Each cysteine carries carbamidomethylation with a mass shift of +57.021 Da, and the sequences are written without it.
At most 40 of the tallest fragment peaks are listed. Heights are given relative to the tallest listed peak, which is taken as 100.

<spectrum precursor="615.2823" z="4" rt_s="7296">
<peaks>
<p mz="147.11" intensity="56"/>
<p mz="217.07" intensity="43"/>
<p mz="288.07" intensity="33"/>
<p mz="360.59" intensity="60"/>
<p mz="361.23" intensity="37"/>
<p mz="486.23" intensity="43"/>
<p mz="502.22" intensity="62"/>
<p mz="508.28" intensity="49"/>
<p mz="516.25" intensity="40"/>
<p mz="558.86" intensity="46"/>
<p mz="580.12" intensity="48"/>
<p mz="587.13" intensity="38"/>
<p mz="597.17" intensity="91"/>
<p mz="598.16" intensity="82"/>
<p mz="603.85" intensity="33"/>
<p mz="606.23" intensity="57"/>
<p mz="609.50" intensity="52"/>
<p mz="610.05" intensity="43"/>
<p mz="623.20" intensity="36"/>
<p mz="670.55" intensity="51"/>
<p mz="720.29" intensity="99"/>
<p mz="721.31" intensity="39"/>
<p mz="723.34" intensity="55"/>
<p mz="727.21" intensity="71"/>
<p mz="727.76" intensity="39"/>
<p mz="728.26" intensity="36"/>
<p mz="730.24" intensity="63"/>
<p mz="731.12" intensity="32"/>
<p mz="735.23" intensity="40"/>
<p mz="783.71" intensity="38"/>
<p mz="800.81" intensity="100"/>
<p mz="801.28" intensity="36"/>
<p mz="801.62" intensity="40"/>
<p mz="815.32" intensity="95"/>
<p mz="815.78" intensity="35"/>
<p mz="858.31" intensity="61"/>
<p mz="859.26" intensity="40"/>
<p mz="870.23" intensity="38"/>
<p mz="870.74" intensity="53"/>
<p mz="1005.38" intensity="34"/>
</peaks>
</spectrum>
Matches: {"TRDELDQFLDKM[+15.9949]DDPDFWR": "99%"}
Modified residues: oxidation on M12 | Molecular formula: C107H156N28O37S | Precursor error: +3.8 ppm | Matched intensity: 35% | From protein: Ribosome biogenesis protein BOP1 (Bop1, P97452) | Location: 151-169 | Protein's organism: Mus musculus | Precursor neutral mass: 2457.100 Da | Order taken from the database: T1-E4, L5-D6, L9-D14, W18-R19
Ions assigned: y2 = 361.23; b4 = 502.22; y3 = 508.28; y4 = 623.20; y5 = 720.29; y5 M+1 = 721.31; y11++ = 727.21; b6 = 730.24; b6 M+1 = 731.12; y12++ = 800.81; b7 = 858.31; b7 M+1 = 859.26; b8 = 1005.38

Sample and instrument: organism=Mus musculus. Enzymatic digestion was performed using trypsin. How were the spectra acquired? On Orbitrap Fusion Lumos, using HCD. Low-resolution MS/MS; allow 0.5 m/z on fragment masses.